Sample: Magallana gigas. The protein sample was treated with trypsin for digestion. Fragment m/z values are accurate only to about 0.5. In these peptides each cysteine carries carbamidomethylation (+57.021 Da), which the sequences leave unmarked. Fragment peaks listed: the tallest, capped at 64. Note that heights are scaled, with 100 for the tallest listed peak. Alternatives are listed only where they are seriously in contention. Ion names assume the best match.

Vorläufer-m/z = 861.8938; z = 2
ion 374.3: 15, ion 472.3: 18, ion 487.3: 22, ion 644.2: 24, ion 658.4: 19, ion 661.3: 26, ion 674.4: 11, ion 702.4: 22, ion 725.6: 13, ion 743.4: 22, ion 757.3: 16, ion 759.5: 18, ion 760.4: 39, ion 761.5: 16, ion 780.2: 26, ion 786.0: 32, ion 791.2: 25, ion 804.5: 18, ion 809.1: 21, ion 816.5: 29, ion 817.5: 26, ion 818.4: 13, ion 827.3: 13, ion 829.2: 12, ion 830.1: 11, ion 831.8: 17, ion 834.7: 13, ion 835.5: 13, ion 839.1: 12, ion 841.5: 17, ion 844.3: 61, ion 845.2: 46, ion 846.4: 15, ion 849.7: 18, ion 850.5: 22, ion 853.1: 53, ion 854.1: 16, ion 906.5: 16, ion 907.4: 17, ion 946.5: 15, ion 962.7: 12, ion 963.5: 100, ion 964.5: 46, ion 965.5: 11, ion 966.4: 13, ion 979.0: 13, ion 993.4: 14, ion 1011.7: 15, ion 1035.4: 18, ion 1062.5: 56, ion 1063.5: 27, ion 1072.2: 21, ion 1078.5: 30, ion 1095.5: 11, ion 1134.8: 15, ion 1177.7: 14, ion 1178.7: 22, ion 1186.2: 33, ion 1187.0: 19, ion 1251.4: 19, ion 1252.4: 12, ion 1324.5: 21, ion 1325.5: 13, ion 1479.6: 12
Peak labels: 472.3 y(4), 658.4 y(6), 759.5 y(7), 906.5 y(8), 993.4 y(9), 1324.5 y(12), 804.5 y(15)^2+, 1251.4 b(12), 1479.6 b(14), 946.5 b(9)-18, 702.4 a(7), 853.1 parent-18^2+, 1252.4 b(12) isotope, 1325.5 y(12) isotope
Top hit: DLAVDESSFTGEPMPK [99%]
PTMs: none
Formula: C74H115N17O28S
Bond coverage: 8 of 15
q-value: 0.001
Neutral mass: 1721.773 Da
Order not fixed by the main ion series: L2-V4, D5-S7, G11-E12, P13-M14, P15-K16